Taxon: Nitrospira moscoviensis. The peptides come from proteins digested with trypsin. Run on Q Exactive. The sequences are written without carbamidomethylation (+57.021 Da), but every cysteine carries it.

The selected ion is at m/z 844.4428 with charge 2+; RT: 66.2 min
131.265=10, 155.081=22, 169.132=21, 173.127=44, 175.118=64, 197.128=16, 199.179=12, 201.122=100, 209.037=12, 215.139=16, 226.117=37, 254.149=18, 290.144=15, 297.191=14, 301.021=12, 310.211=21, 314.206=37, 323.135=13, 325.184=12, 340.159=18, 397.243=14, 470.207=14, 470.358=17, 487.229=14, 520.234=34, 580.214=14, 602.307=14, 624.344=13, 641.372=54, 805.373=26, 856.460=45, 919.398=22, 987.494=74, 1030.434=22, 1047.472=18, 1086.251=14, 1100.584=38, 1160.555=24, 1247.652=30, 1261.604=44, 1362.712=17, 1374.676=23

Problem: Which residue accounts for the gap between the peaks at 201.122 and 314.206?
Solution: A gap of 113.084 fits leucine or isoleucine (L/I), residue mass 113.084.

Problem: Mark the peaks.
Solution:
175.118	y1
290.144	y2
520.234	y4
805.373	y7
919.398	y8
1047.472	y9
1160.555	y10
1261.604	y11
1374.676	y12
201.122	b2
314.206	b3
1030.434	y9-NH3
173.127	a2
215.139	internal LT

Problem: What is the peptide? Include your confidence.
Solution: TVILTLQNGIDTEDR
Match confidence: high, 99%
Probably mixed in: VPGANFLMSQPIQQR (2+, m/z 843.44): b2 197.128, b3 254.149, b4 325.184, y5 641.372, y7 856.460, y8 987.494, y9 1100.584, y10 1247.652